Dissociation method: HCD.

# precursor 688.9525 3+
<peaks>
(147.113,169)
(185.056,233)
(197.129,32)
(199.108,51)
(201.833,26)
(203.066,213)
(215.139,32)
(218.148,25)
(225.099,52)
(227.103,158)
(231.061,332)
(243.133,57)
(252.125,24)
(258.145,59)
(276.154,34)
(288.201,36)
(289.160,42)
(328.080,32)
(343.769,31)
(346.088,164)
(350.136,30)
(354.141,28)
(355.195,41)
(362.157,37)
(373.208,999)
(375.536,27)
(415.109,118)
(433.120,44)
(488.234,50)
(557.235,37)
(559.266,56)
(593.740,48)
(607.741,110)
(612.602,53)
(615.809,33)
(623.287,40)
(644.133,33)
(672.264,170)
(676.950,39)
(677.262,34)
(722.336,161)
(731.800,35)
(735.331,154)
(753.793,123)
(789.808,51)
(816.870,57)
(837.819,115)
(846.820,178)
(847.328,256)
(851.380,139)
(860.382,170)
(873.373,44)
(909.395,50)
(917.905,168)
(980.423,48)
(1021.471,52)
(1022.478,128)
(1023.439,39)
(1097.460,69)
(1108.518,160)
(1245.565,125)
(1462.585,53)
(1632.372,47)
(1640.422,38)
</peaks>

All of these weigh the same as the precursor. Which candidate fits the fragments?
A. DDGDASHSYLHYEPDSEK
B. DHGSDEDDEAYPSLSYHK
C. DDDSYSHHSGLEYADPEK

C
b and y ions that find a matching peak: 5 for A, 1 for B and 22 for C.

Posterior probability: 99%
Interpreted peaks:
147.11,y1
276.15,y2
373.21,y3
488.23,y4
559.27,y5
722.34,y6
851.38,y7
1021.47,y9
1108.52,y10
1245.57,y11
623.29,y11²⁺
735.33,y13²⁺
816.87,y14²⁺
860.38,y15²⁺
917.91,y16²⁺
231.06,b2
346.09,b3
433.12,b4
607.74,b11²⁺
672.26,b12²⁺
753.79,b13²⁺
846.82,b15²⁺
258.15,y2-H2O
355.20,y3-H2O
909.40,y16-NH3²⁺
328.08,b3-H2O
415.11,b4-H2O
837.82,b15-H2O²⁺
203.07,a2
199.11,internal PE-CO
215.14,internal LE-CO
225.10,internal SH
227.10,internal PE
243.13,internal LE
350.14,internal YAD
362.16,internal SHH
847.33,b15²⁺ 13C